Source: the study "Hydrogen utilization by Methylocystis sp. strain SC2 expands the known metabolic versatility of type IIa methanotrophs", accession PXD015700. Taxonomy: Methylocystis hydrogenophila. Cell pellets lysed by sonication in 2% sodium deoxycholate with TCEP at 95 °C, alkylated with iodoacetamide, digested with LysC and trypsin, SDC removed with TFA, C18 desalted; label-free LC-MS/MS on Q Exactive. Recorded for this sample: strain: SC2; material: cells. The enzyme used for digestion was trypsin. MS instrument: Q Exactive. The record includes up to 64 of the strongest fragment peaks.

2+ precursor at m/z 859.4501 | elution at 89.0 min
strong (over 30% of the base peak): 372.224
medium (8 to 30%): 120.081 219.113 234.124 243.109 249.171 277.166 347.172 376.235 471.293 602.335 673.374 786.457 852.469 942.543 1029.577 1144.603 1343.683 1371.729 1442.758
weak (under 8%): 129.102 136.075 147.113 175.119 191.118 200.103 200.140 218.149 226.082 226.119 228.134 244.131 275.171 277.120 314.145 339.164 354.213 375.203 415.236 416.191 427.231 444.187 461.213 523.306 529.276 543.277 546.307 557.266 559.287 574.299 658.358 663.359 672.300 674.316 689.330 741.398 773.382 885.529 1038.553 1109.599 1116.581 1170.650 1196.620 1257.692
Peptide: FAQNLDSGVLAMVPGAK (prob. 0.99)
Modified residues: none
Formula: C76H124N20O23S
Explained intensity: 69%
Protein: Alpha/beta hydrolase (F7D13_15525, A0ABX6EMH5)
Position in protein: 270-286
Measured neutral mass: 1716.886 Da
Residues the ladder does not order: F1-A2
Peak annotations: 120.081 = Imm-F, 129.102 = y1-H2O, 147.113 = y1, 191.118 = a2, 200.103 = int. AQ, 200.140 = y2-H2O, 218.149 = y2, 219.113 = b2, 226.119 = int. PGA, 228.134 = int. NL, 243.109 = int. QN, 244.131 = int. SGV, 275.171 = y3, 314.145 = int. AQN, 347.172 = b3, 354.213 = y4-H2O, 372.224 = y4, 415.236 = int. VLAM, 427.231 = int. AQNL, 444.187 = b4-NH3, 461.213 = b4, 471.293 = y5, 546.307 = a5, 557.266 = b5-NH3, 574.299 = b5, 602.335 = y6, 672.300 = b6-NH3, 673.374 = y7, 689.330 = b6, 741.398 = y15-H2O++, 786.457 = y8, 885.529 = y9, 942.543 = y10, 1029.577 = y11, 1144.603 = y12, 1257.692 = y13, 1371.729 = y14